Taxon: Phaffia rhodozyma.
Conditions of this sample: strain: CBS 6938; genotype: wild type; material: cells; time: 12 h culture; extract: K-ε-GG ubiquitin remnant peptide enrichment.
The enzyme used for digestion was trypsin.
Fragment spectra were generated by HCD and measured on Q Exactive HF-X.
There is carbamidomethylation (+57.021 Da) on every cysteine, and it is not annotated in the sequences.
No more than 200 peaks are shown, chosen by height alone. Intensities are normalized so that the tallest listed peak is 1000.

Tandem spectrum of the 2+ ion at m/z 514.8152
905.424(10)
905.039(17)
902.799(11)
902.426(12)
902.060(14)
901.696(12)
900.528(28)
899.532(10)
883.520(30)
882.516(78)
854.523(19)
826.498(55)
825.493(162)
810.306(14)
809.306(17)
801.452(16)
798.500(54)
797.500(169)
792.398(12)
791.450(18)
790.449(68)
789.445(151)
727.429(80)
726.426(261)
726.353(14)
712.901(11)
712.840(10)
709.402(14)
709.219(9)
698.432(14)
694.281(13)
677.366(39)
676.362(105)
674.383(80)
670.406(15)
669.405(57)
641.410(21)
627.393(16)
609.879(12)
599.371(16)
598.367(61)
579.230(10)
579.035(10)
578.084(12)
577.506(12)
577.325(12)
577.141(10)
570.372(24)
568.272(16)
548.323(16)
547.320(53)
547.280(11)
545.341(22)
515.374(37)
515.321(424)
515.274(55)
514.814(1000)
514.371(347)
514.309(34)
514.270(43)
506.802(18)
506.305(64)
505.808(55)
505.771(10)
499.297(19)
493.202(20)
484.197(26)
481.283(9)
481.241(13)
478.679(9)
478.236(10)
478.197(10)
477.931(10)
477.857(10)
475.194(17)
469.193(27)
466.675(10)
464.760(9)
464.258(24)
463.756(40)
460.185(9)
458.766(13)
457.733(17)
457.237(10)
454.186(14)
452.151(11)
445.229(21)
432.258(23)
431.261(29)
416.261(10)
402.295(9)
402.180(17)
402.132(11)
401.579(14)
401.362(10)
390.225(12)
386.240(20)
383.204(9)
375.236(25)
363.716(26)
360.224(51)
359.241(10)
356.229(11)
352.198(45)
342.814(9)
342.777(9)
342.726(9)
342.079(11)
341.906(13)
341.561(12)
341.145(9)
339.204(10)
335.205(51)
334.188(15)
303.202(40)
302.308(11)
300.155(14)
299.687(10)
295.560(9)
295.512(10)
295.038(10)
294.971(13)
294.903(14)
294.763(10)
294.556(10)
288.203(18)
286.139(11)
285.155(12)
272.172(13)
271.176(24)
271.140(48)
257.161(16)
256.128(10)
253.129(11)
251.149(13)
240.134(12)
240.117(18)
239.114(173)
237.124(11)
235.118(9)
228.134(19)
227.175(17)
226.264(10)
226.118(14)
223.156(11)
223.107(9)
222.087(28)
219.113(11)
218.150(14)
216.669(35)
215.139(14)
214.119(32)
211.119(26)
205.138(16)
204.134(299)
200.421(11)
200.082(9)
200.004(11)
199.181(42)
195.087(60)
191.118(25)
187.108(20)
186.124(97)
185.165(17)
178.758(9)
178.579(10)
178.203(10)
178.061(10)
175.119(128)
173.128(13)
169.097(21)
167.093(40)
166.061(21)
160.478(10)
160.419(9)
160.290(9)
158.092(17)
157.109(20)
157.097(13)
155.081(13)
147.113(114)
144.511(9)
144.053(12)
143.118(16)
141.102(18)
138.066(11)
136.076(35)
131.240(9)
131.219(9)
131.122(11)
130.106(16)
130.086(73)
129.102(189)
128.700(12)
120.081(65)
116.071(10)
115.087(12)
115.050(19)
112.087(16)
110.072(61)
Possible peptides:
- RLAASVAGVGK (confidence 98%)
Formula: C44H81N15O13; Theoretical neutral mass: 1027.6138 Da; Mass error: +2.0 ppm; Matched intensity: 46%; Species: Phaffia rhodozyma; Measured neutral mass: 1027.616 Da; Residues the ladder does not order: R1-S5
Identified fragments: 112.087 imm R-NH3, 129.102 y1-H2O, 130.086 y1-NH3, 130.106 y1-H2O isotope, 147.113 y1, 186.124 y2-H2O, 187.108 y2-NH3, 204.134 y2, 205.138 y2 isotope, 214.119 int GVG, 228.134 int VAG, 285.155 int AGVG, 299.687 b6^2, 303.202 y3, 335.205 b7^2, 360.224 y4, 363.716 b8^2, 431.261 y5, 481.283 b5-H2O, 499.297 b5, 505.808 precursor-H2O^2, 506.305 precursor-NH3^2, 514.814 precursor^2, 570.372 a6, 598.367 b6, 599.371 b6 isotope, 641.410 a7, 669.405 b7, 670.406 b7 isotope, 698.432 a8, 709.402 b8-NH3, 726.426 b8, 727.429 b8 isotope, 797.500 a9, 798.500 a9 isotope, 825.493 b9, 826.498 b9 isotope, 854.523 a10, 882.516 b10, 883.520 b10 isotope